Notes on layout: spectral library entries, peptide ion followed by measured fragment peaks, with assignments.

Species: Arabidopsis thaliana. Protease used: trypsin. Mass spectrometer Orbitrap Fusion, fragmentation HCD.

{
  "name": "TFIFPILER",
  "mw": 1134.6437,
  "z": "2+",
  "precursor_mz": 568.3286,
  "mz_array": [84.045, 86.096, 101.071, 111.044, 118.639, 120.081, 149.414, 173.128, 175.119, 176.108, 177.102, 181.619, 181.637, 183.149, 186.965, 201.123, 215.140, 221.128, 233.164, 236.273, 240.731, 249.123, 250.158, 260.963, 261.160, 314.194, 317.186, 324.228, 331.808, 344.199, 362.207, 377.332, 387.728, 400.219, 417.247, 530.329, 610.355, 627.380, 676.963, 757.421, 774.290, 774.448, 887.335, 887.531],
  "intensity_array": [21, 167, 35, 21, 19, 146, 18, 53, 119, 23, 31, 39, 50, 40, 19, 19, 26, 999, 97, 18, 20, 763, 23, 17, 46, 156, 25, 30, 20, 21, 167, 19, 43, 29, 55, 38, 41, 889, 20, 26, 37, 698, 31, 618],
  "label": ["imm. E-H2O", "imm. L/I", "", "", "", "imm. F", "", "", "y1", "", "", "", "", "", "", "", "", "a2", "int FI-CO", "", "", "b2", "", "", "int FI", "y5++", "", "int PIL", "", "b3-H2O", "b3", "", "y6++", "y3-NH3", "y3", "y4", "y5-NH3", "y5", "", "y6-NH3", "", "y6", "", "y7"]
}
Estimated confidence: 99%

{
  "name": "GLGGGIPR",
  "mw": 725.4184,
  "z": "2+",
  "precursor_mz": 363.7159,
  "mz_array": [69.601, 70.065, 77.170, 81.848, 86.096, 87.055, 112.087, 115.086, 125.273, 140.081, 143.117, 143.131, 149.541, 155.117, 157.109, 158.092, 169.133, 171.112, 175.118, 179.256, 181.637, 212.138, 228.134, 229.092, 230.149, 255.144, 257.161, 261.633, 272.171, 285.155, 289.727, 340.197, 340.729, 350.918, 354.710, 385.255, 442.277, 499.298, 509.471, 556.319, 566.311, 571.274, 694.154],
  "intensity_array": [13, 100, 12, 12, 661, 14, 18, 27, 12, 42, 999, 26, 15, 13, 16, 22, 20, 143, 61, 12, 22, 32, 16, 13, 23, 360, 88, 15, 145, 24, 14, 26, 14, 13, 43, 18, 72, 109, 14, 693, 21, 15, 13],
  "label": ["", "imm. P", "", "", "imm. L/I", "", "imm. R-NH3", "", "", "", "a2", "", "", "", "y1-H2O", "y1-NH3", "", "b2", "y1", "", "", "", "b3", "", "", "y2-NH3", "a4", "", "y2", "b4", "", "", "", "", "precursor-H2O++", "y3", "y4", "y5", "", "y6", "", "", ""]
}
Estimated confidence: 99%

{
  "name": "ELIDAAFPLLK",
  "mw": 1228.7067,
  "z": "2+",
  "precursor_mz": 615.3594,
  "mz_array": [86.096, 89.453, 90.391, 96.772, 97.688, 98.059, 107.218, 110.023, 129.102, 147.113, 173.055, 174.210, 181.628, 183.148, 183.812, 183.830, 185.056, 185.164, 195.112, 197.128, 201.124, 211.144, 213.160, 215.139, 225.123, 229.119, 243.134, 251.150, 260.196, 276.180, 288.083, 324.226, 326.209, 357.250, 403.109, 405.251, 433.162, 435.171, 451.174, 454.302, 470.334, 546.247, 551.355, 564.259, 617.406, 659.330, 688.449, 749.049, 758.400, 759.474, 777.422, 874.500, 917.527, 987.581, 1017.608, 1162.505],
  "intensity_array": [524, 30, 32, 34, 32, 54, 42, 71, 59, 142, 87, 52, 264, 109, 56, 57, 61, 192, 80, 89, 64, 131, 87, 407, 72, 91, 287, 69, 60, 169, 124, 68, 76, 184, 115, 77, 337, 63, 103, 477, 425, 295, 999, 128, 203, 259, 119, 79, 137, 186, 80, 451, 82, 195, 116, 115],
  "label": ["imm. L/I", "", "", "", "", "", "", "", "y1-H2O", "y1", "", "", "", "", "", "", "", "", "", "", "", "", "", "a2", "b2-H2O", "", "b2", "", "y2", "", "", "int PLL", "", "", "", "", "", "", "", "", "y4", "", "", "", "y5", "", "", "", "", "y7", "", "y8", "", "y9", "", ""]
}
Estimated confidence: 99%